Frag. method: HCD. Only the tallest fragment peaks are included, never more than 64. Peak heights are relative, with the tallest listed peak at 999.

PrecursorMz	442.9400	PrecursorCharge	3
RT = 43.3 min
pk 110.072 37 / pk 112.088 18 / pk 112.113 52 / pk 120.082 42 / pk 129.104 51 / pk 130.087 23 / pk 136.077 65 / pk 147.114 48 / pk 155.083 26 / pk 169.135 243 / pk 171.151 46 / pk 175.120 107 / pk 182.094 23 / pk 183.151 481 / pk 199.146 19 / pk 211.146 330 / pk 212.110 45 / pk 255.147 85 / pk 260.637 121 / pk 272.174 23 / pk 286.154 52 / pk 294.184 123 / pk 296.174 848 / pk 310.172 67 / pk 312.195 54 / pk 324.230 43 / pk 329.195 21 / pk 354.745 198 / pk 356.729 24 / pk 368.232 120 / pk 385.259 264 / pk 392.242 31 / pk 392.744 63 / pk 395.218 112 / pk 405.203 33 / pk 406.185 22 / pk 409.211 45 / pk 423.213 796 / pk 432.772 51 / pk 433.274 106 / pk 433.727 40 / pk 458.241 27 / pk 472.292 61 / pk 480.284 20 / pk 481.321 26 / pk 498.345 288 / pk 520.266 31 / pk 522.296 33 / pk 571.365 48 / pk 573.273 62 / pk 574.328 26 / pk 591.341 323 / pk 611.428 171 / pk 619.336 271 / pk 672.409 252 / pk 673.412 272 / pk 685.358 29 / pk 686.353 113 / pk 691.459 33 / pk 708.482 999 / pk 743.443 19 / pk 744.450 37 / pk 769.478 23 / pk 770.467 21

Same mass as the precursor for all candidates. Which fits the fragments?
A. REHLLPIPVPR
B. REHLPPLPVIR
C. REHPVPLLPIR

C: REHPVPLLPIR. Matched b and y ion counts: 5 for A, 4 for B and 13 for C.

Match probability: 98%
Ion assignments: 110.072 imm. H; 112.088 imm. R-NH3; 175.120 y1; 183.151 int(PL-CO); 211.146 int(PL); 212.110 b3²⁺; 260.637 b4²⁺; 286.154 b2; 294.184 int(PVP); 310.172 b5²⁺; 324.230 int(PLL); 354.745 y6²⁺; 368.232 y3-NH3; 385.259 y3; 395.218 a3; 405.203 b3-H2O; 406.185 b3-NH3; 423.213 b3; 481.321 y4-NH3; 498.345 y4; 520.266 b4; 591.341 a5; 611.428 y5; 619.336 b5; 691.459 y6-NH3; 708.482 y6